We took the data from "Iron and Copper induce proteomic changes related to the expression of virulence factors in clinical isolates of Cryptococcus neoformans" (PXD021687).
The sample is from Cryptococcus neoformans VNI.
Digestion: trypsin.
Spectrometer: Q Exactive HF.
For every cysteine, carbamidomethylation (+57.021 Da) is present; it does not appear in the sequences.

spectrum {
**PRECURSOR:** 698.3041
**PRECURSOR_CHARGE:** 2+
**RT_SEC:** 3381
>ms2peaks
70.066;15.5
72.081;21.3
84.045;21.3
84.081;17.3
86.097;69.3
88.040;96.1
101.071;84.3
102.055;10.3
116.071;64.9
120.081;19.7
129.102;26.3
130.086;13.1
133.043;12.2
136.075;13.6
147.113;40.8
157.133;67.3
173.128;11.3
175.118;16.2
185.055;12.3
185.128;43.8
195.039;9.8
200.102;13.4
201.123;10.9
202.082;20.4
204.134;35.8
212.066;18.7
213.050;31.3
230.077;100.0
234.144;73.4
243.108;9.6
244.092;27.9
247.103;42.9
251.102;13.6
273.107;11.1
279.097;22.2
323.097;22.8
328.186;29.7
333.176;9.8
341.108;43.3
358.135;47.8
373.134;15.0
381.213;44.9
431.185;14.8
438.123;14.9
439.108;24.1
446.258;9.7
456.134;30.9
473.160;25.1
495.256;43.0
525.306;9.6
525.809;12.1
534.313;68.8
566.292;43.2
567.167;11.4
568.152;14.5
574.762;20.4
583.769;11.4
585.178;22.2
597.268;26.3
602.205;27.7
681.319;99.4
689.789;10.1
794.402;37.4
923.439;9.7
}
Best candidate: DNQDEIDANFSK
Estimated probability: 0.99
PTMs: none; Monoisotopic mass: 1394.5950 Da; Bond coverage: 10 of 11; Species: Cryptococcus neoformans
Fragment annotation: y1 +K = 147.11, y2 +S = 234.14, y3 +F = 381.21, y4 +N = 495.26, y5 +A = 566.29, y6 +D = 681.32, y7 +I = 794.40, y8 +E = 923.44, y10(2+) +QD = 583.77, b2 +DN = 230.08, b3 +Q = 358.14, b4 +D = 473.16, b5 +E = 602.21, y1-H2O = 129.10, y1-NH3 = 130.09, y10-H2O(2+) = 574.76, b2-H2O = 212.07, b2-NH3 = 213.05, b3-NH3 = 341.11, b4-NH3 = 456.13, b5-NH3 = 585.18, a1 = 88.04, a2 = 202.08, parent-NH3(2+) = 689.79, NQ internal = 243.11, QD internal = 244.09, QDE internal = 373.13, immonium E-H2O = 84.05, immonium K-NH3 = 84.08, immonium L/I = 86.10, immonium Q = 101.07, immonium E = 102.06, immonium F = 120.08